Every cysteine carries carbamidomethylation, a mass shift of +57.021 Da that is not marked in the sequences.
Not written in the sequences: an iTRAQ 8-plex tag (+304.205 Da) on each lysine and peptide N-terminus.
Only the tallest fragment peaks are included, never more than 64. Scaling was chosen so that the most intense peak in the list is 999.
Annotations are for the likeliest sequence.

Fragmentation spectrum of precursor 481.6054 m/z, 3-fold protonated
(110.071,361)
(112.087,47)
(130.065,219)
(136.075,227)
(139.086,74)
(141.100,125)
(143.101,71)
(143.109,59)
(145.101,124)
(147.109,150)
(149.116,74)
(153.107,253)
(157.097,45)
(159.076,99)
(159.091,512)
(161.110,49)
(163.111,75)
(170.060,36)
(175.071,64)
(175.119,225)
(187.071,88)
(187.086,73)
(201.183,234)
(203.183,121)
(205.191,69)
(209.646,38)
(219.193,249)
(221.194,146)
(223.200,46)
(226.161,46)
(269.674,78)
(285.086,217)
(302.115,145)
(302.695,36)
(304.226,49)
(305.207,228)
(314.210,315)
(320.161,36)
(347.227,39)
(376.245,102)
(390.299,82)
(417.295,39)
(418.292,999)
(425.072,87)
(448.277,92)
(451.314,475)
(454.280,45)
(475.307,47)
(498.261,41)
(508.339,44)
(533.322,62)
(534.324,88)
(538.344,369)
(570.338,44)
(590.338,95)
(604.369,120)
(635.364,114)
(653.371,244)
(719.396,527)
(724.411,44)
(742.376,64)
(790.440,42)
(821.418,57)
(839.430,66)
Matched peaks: 451.314 (y1 +K), 226.161 (y1++), 538.344 (y2 +S), 269.674 (y2++), 653.371 (y3 +D), 724.411 (y4 +A), 839.430 (y5 +D), 418.292 (b1 +L), 604.369 (b2 +W), 719.396 (b3 +D), 790.440 (b4 +A), 635.364 (y3-H2O), 821.418 (y5-H2O), 390.299 (a1), 159.076 (internal-DA-CO), 187.071 (internal-DA), 159.091 (immonium W), 305.207 (whole tag)
ID: LWDADSK
Confidence: 99%
PTMs: only the fixed ones
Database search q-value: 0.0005
Organism: Phaeodactylum tricornutum
Observed mass: 1441.794 Da

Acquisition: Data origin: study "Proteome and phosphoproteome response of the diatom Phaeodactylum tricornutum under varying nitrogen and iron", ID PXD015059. The origin of the sample is Phaeodactylum tricornutum. Cleavage enzyme: trypsin. Which instrument? LTQ Orbitrap Velos.